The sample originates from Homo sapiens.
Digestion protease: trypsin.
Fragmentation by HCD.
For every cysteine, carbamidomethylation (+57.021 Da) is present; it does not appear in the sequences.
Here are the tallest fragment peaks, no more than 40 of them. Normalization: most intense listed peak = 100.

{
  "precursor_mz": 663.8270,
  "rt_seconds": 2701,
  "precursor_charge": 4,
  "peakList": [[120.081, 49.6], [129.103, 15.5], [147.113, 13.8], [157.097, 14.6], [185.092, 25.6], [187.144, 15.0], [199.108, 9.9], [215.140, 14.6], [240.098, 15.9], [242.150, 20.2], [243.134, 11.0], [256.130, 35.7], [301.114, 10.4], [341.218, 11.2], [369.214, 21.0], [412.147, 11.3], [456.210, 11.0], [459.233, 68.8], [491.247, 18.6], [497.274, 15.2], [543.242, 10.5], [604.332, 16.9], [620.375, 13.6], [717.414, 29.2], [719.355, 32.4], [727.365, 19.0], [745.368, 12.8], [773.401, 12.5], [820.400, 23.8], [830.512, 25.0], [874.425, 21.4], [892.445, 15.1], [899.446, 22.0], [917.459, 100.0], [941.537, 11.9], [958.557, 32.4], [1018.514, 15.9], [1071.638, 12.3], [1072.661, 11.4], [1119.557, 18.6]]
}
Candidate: LQSLDTSFLEQGDVTTPTSEQVEK
Confidence in the match: 90%
Mods: none; Elemental formula: C113H182N28O45; Calculated monoisotopic mass: 2651.2814 Da; Error: -0.9 ppm; Intensity explained: 58%; Backbone bonds with an ion: 9 of 23; From protein: Mevalonate kinase (MVK, Q03426); Position in protein: 67-90; Organism: Homo sapiens; Observed mass: 2651.279 Da
Annotation: 120.081 F immonium | 129.103 y1-H2O | 147.113 y1 | 199.108 internal TP | 215.140 internal LE-CO | 242.150 b2 | 243.134 internal LE | 301.114 internal QGD | 459.233 y8²⁺ | 543.242 internal PTSEQ | 719.355 y6 | 727.365 b7-H2O | 745.368 b7 | 820.400 y7 | 874.425 b8-H2O | 892.445 b8 | 899.446 y8-H2O | 917.459 y8 | 1018.514 y9 | 1119.557 y10